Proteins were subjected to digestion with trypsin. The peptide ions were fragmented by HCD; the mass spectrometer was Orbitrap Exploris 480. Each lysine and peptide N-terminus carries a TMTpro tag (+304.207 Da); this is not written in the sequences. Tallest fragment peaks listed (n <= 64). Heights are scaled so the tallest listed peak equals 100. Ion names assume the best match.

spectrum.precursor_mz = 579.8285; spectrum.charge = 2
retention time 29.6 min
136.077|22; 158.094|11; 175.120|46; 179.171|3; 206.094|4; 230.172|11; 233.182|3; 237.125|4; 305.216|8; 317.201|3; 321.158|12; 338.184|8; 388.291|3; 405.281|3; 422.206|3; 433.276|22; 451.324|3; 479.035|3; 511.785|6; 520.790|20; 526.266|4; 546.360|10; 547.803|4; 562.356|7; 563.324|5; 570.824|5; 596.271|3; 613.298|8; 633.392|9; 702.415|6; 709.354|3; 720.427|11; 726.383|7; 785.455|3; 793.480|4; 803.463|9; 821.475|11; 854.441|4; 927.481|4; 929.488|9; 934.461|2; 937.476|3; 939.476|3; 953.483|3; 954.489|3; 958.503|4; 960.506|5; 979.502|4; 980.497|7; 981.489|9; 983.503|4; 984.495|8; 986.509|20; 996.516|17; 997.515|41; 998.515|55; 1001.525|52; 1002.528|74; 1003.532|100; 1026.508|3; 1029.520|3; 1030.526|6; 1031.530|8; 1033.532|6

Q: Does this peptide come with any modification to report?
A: Modifications to report: none.

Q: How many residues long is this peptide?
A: 7 residues in total.

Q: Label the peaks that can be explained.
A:
175.120,y1
136.077,immonium Y
433.276,b1
321.158,y2-NH3
720.427,b4
821.475,b5
158.094,y1-NH3
546.360,b2
633.392,b3
803.463,b5-H2O
338.184,y2
613.298,y5
305.216,cleaved tag
726.383,y6
702.415,b4-H2O
570.824,precursor-H2O^2+
793.480,a5
526.266,y4
422.206,y3-NH3
405.281,a1
596.271,y5-NH3
709.354,y6-NH3

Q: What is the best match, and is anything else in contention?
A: QLSSTYR
Confidence: very high, 99%

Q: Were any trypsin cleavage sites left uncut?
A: Zero.

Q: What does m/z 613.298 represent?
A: The ion y5 gives the peak at m/z 613.298; it corresponds to the last 5 residues (SSTYR), charge 1+.

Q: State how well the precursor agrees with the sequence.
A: Calculated m/z 579.8255 implies an error of +5.1 ppm.

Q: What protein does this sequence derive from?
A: Beta-secretase 1 (Bace1, P56818), residues 116 to 122.